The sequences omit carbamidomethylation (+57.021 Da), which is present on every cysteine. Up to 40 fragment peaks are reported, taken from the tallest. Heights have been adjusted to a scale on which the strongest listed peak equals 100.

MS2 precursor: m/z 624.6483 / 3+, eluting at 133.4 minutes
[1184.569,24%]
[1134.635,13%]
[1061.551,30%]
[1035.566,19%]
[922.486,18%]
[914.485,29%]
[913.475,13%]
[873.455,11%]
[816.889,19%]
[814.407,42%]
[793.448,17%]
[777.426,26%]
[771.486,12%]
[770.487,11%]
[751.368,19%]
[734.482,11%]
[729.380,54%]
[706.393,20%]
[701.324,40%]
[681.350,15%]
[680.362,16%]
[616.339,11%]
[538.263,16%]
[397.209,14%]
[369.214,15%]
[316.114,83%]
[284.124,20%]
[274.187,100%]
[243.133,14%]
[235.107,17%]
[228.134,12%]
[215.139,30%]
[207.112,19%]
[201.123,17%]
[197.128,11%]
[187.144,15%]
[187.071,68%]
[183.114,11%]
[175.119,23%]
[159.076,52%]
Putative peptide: DAEVPEGIFHAAFVDVR - confident, 99%
Calculated mass: 1870.9214 Da
Explained intensity: 54%
Organism: Aquifex aeolicus
Neutral mass: 1870.923 Da
Residues the ladder does not order: D1-A2, P5-E6, G7-I8, A12-D15
Labelled peaks: [(274.187, "y2"), (316.114, "b3"), (187.071, "b2"), (729.380, "y13(2+)"), (159.076, "a2"), (1061.551, "y9"), (914.485, "y8"), (777.426, "y7"), (175.119, "y1"), (284.124, "internal PEG"), (706.393, "y6"), (397.209, "internal AEVP"), (616.339, "y11(2+)"), (197.128, "internal VP")]

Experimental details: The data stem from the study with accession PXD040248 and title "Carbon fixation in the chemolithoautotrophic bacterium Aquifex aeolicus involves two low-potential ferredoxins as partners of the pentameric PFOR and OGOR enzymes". Sample from Aquifex aeolicus. Experimental condition: strain: VF5; material: cells; medium: SME mineral medium with thiosulfate under H2/CO2; time: late exponential phase; extract: total protein extract (5% SDS), S-Trap digestion. The peptides come from proteins digested with trypsin. The spectra come from Q Exactive, and fragmentation was by HCD.